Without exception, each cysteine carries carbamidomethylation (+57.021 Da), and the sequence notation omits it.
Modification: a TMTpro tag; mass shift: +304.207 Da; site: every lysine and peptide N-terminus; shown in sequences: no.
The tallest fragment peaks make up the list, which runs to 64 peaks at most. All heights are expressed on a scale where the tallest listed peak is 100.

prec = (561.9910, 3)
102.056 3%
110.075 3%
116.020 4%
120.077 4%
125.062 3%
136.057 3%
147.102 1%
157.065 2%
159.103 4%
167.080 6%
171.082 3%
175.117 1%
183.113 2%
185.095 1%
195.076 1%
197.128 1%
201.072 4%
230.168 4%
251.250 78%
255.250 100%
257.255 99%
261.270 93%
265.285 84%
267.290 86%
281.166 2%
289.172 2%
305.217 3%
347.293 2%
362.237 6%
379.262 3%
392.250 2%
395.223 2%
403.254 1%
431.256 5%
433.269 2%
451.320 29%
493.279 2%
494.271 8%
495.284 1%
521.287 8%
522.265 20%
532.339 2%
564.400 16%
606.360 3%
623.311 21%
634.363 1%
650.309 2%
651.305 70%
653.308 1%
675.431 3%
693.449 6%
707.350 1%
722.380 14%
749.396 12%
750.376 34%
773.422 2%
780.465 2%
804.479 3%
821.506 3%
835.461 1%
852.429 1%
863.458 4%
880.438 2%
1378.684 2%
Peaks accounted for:
451.320 y1+ +K
564.400 y2+ +I
693.449 y3+ +E
821.506 y4+ +Q
362.237 b1+ +G
522.265 b2+ +C
651.305 b3+ +E
750.376 b4+ +V
863.458 b5+ +I
675.431 y3-H2O+
804.479 y4-NH3+
494.271 a2+
623.311 a3+
722.380 a4+
835.461 a5+
102.056 immonium E
Best hit: GCEVIQEIK (high, 99%)
Mods: only the fixed ones | Chemical formula: C61[13C]14H128N14[15N]4O22S | Calculated monoisotopic mass: 1682.9522 Da | Precursor mass error: -0.6 ppm | Explained intensity: 27% | Backbone bonds with an ion: 8 of 8 | Measured neutral mass: 1682.951 Da

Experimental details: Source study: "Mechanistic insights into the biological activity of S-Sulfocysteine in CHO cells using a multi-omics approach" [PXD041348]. The sample was obtained from Cricetulus griseus. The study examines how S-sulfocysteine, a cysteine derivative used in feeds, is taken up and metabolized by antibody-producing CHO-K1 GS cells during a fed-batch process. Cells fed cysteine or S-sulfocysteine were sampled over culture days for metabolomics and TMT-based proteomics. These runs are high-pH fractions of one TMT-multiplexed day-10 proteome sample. Recorded for this sample: run type: fraction series; strain: CHO-K1 GS; material: cells; extract: tryptic peptides, high pH reversed-phase fraction; fraction: fraction 2. The sample was digested using trypsin. The spectra were recorded on timsTOF Pro.